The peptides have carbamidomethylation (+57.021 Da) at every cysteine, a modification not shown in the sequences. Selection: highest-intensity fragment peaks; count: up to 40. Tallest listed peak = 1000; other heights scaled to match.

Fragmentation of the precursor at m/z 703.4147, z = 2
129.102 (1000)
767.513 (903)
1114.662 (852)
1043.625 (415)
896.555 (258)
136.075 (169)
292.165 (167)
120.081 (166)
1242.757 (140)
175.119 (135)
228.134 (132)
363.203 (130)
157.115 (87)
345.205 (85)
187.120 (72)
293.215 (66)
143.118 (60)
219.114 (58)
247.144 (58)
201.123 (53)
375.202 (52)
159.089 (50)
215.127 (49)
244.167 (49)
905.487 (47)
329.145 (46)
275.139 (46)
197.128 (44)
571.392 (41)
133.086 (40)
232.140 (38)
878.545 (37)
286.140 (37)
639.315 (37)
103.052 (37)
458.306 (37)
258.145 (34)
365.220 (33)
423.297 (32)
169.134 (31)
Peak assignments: 175.119 -> y1, 232.140 -> y2, 458.306 -> y4, 571.392 -> y5, 767.513 -> y7, 896.555 -> y8, 1043.625 -> y9, 1114.662 -> y10, 1242.757 -> y11, 292.165 -> b2, 363.203 -> b3, 639.315 -> b5, 878.545 -> y8-H2O, 275.139 -> b2-NH3, 169.134 -> int(PV-CO), 197.128 -> int(PV), 219.114 -> int(AF), 423.297 -> int(PVLL), 120.081 -> immonium F, 136.075 -> immonium Y
Likeliest peptide: YKAFEPVLLLGR (confidence 99%)
Mods: none; Theoretical neutral mass: 1404.8129 Da; Intensity explained: 64%; Cleavages seen: 9 of 11; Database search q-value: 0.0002; Order not shown by the fragments: P6-V7

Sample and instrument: Protonema extracts; anti-GFP (GFP-Trap) immunoprecipitation of Citrine-tagged AARE; SDS-PAGE band excision or on-bead trypsin digestion, C18 StageTips; nanoLC-MS/MS on Orbitrap Q Exactive Plus; Mascot and MaxQuant label-free quantification. Sample details: organism: Physcomitrella patens. Proteolysis was carried out with trypsin.